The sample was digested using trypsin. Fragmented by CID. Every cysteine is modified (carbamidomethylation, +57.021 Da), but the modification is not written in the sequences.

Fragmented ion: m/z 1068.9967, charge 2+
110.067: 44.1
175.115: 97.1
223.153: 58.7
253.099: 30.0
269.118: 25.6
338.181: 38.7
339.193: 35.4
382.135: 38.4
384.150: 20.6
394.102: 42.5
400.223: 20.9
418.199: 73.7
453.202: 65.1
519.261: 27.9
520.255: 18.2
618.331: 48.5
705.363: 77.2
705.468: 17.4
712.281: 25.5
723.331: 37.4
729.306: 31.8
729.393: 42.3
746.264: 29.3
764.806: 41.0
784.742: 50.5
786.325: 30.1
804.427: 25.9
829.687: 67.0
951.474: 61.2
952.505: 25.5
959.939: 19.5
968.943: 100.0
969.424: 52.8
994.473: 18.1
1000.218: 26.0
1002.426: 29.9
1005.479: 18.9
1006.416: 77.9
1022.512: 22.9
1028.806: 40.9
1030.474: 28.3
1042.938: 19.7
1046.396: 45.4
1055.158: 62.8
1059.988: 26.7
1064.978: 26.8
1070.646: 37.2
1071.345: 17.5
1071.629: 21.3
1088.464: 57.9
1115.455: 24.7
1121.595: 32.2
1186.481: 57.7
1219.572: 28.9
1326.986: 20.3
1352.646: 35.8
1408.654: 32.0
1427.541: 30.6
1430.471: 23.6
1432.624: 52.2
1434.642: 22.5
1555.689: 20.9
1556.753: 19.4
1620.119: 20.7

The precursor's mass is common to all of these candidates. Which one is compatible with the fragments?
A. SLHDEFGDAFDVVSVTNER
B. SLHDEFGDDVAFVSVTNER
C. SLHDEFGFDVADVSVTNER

B, peptide SLHDEFGDDVAFVSVTNER.

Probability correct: 99%
Fragment annotation:
m/z 175.115: y1
m/z 418.199: y3
m/z 519.261: y4
m/z 618.331: y5
m/z 705.363: y6
m/z 804.427: y7
m/z 951.474: y8
m/z 1022.512: y9
m/z 1121.595: y10
m/z 1408.654: y13
m/z 968.943: y17++
m/z 338.181: b3
m/z 453.202: b4
m/z 729.306: b6
m/z 786.325: b7
m/z 1115.455: b10
m/z 1186.481: b11
m/z 1432.624: b13
m/z 1005.479: y9-NH3
m/z 1219.572: y11-NH3
m/z 959.939: y17-H2O++
m/z 1059.988: parent-H2O++
m/z 382.135: int HDE